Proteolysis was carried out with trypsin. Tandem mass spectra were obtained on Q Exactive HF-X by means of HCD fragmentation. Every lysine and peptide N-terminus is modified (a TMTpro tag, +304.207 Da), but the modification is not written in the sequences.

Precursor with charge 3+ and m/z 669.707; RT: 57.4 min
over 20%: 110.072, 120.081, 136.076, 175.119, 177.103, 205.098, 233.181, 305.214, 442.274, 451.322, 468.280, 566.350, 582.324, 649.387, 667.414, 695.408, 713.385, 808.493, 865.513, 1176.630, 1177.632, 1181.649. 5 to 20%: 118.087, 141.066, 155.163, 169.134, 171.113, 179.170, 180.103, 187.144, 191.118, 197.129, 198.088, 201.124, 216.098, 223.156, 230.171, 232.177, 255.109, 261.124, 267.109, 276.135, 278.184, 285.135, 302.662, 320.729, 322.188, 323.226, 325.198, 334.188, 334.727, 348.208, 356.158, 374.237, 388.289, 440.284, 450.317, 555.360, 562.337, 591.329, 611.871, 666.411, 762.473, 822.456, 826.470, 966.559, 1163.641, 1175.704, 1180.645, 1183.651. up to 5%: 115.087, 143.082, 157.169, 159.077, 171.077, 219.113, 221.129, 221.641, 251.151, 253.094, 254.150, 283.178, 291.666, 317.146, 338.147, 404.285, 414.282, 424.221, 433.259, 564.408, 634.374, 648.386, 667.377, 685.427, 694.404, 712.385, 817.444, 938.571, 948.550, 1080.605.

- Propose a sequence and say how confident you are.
  YNILGTNTIM[Oxidation]DK
Estimated probability: 0.99
Could also be: none in contention

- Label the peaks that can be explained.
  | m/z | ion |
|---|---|
| 451.322 | y1 |
| 566.350 | y2 |
| 713.385 | y3 |
| 826.470 | y4 |
| 468.280 | b1 |
| 582.324 | b2 |
| 695.408 | b3 |
| 808.493 | b4 |
| 865.513 | b5 |
| 966.559 | b6 |
| 1080.605 | b7 |
| 1181.649 | b8 |
| 649.387 | y3-CH4SO |
| 762.473 | y4-CH4SO |
| 948.550 | b6-H2O |
| 1163.641 | b8-H2O |
| 440.284 | a1 |
| 667.414 | a3 |
| 938.571 | a6 |
| 317.146 | int(TNT) |
| 136.076 | imm Y |
| 305.214 | intact tag |